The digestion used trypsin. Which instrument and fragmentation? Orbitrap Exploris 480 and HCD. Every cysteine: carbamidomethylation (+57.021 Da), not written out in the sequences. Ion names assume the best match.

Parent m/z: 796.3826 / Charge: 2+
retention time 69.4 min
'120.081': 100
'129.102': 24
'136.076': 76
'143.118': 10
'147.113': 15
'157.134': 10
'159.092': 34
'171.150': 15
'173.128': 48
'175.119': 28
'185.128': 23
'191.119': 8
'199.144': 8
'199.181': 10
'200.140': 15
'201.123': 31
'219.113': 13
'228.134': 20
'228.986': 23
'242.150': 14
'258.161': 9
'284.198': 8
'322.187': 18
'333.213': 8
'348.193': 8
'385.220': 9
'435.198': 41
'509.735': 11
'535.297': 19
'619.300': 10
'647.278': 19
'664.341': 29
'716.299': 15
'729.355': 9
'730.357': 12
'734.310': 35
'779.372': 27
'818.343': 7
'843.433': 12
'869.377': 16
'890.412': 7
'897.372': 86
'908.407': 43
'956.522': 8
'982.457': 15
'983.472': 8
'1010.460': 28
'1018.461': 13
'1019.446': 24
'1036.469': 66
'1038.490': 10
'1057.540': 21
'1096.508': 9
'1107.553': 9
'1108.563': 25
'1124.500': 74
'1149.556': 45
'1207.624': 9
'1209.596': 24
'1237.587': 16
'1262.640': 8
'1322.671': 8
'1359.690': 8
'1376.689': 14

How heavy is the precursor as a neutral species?
(m/z − 1.00728) × 2 = 1590.751 Da.

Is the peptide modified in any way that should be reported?
Yes. Modification list: oxidation on M9.

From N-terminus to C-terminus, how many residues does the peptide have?
Peptide length = 14 residues.

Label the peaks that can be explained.
147.113 [y1 +K], 333.213 [y3 +SV], 730.357 [y6 +M[+15.9949]SY], 843.433 [y7 +I], 956.522 [y8 +L], 1057.540 [y9 +T], 1096.508 [b10], 129.102 [y1-H2O], 120.081 [Imm-F], 136.076 [Imm-Y]

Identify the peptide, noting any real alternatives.
NGFTDTLIM[+15.9949]SYSVK
Est. probability: 0.90

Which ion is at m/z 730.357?
The peak at m/z 730.357 is y6: the last 6 residues (MSYSVK), charge 1+.